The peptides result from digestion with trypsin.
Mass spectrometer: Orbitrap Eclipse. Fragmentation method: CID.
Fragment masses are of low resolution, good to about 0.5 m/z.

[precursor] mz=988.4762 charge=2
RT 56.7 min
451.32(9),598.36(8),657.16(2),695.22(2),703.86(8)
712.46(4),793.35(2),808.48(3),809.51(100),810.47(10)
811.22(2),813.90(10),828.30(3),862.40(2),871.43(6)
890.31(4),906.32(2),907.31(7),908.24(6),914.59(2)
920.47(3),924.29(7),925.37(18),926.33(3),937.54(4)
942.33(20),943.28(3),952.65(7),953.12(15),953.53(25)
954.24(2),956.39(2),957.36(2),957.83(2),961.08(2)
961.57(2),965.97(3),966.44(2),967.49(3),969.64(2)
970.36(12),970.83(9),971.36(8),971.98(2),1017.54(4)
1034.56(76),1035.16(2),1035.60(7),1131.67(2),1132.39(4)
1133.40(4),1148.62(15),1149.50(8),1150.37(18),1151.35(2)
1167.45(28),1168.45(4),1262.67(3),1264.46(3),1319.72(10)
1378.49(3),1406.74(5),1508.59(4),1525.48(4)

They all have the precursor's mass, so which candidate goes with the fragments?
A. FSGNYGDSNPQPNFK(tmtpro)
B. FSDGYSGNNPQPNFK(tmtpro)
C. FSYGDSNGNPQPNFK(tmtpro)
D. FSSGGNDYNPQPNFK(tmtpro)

Answer: B (FSDGYSGNNPQPNFK(tmtpro)). Compare the matched b and y ions: 15 for A, 21 for B, 19 for C and 15 for D.

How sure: confident, 99%
Explained peaks:
451.32 → y1
598.36 → y2
657.16 → b6
703.86 → y10(2+)
712.46 → y3
809.51 → y4
810.47 → y4 13C
813.90 → y12(2+)
828.30 → b8
871.43 → y13(2+)
920.47 → y5-NH3
924.29 → b9-H2O
925.37 → b9-NH3
926.33 → b9-NH3 13C
937.54 → y5
942.33 → b9
943.28 → b9 13C
1017.54 → y6-NH3
1034.56 → y6
1131.67 → y7-NH3
1148.62 → y7
1150.37 → b11-NH3
1151.35 → b11-NH3 13C
1167.45 → b11
1168.45 → b11 13C
1262.67 → y8
1264.46 → b12
1319.72 → y9
1378.49 → b13
1406.74 → y10
1508.59 → b14-NH3
1525.48 → b14